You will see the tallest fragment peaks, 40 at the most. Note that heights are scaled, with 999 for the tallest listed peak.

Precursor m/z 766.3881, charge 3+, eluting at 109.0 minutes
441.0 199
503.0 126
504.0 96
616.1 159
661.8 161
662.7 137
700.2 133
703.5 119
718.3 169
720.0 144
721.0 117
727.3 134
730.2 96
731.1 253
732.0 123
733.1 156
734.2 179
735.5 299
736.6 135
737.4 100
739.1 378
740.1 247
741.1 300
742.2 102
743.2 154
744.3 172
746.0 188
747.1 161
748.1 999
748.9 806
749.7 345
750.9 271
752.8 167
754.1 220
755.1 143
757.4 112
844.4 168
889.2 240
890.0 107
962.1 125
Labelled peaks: 503.0: b4-H2O, 616.1: y6, 700.2: y13 2+, 727.3: b12 2+, 731.1: y7, 732.0: y7 isotope, 844.4: y8, 889.2: y16 2+
Suggested sequence: [+27.9949]-M[+15.9949]PTFFETFPVVLIDGDGIVR [35%]
Measured neutral mass: 2296.142 Da

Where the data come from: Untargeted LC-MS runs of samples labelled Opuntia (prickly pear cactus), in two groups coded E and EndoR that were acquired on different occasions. Proteins were proteolysed with trypsin. Note that fragmentation was by CID. Expect fragment mass errors of up to 0.5 m/z.